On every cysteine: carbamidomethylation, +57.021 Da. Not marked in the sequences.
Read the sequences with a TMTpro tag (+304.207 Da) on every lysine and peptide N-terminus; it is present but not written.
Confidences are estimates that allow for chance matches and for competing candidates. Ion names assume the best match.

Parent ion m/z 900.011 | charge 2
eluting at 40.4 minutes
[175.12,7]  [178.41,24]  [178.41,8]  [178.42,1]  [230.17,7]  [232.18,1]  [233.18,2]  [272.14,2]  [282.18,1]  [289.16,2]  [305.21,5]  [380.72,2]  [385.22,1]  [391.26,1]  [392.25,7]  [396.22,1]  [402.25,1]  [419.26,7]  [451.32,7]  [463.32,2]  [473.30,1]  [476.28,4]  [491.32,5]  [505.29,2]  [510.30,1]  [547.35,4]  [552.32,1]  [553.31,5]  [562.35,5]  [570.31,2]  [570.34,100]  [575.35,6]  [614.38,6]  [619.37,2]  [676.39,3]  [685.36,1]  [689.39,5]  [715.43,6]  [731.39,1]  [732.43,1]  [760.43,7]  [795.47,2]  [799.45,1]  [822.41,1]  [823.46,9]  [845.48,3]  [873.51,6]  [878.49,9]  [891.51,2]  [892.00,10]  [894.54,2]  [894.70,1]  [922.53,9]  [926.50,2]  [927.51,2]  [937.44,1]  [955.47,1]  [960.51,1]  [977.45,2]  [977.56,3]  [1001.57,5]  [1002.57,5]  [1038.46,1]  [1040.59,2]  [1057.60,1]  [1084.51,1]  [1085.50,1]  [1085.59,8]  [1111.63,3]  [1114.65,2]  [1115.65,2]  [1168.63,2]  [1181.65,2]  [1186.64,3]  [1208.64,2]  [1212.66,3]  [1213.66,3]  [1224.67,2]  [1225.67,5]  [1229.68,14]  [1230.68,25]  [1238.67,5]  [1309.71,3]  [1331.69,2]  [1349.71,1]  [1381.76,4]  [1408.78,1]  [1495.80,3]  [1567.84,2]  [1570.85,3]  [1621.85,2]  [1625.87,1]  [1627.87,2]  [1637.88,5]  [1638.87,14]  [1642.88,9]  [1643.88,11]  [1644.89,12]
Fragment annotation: y1 175.12, y2 289.16, y3 402.25, y5 570.34, y6 685.36, y8 926.50, y11 1224.67, b1 419.26, b2 476.28, b3 575.35, b4 689.39, b5 760.43, b6 873.51, b7 1001.57, b8 1114.65, b9 1229.68, y2-NH3 272.14, y3-NH3 385.22, y5-NH3 553.31, b9-NH3 1212.66, b10-NH3 1309.71, a1 391.26, a3 547.35, a5 732.43, int(PAL) 282.18, int(PALN) 396.22, tag ion 305.21, b7 isotope 1002.57, b9-NH3 isotope 1213.66
Proposed sequence: NGVNALQLDPALNR (confidence 99%)
PTMs: only the fixed ones; Elemental formula: C71[13C]7H132N22[15N]2O24; Theoretical neutral mass: 1798.0022 Da; Taxon: Homo sapiens; Measured neutral mass: 1798.007 Da
Likely interfering peptide: AEPEAGEEQAGDDRDSGGPVLQFDYEAVANR, 4+, precursor 899.93. Ions: b2 505.29, b4 731.39, y7 822.41, y8 937.44, y9 1084.51

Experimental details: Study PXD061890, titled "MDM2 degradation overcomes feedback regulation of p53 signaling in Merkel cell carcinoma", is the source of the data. Sample from Homo sapiens. Digestion was done with trypsin. The spectra come from Orbitrap Fusion Lumos, and fragmentation was by HCD.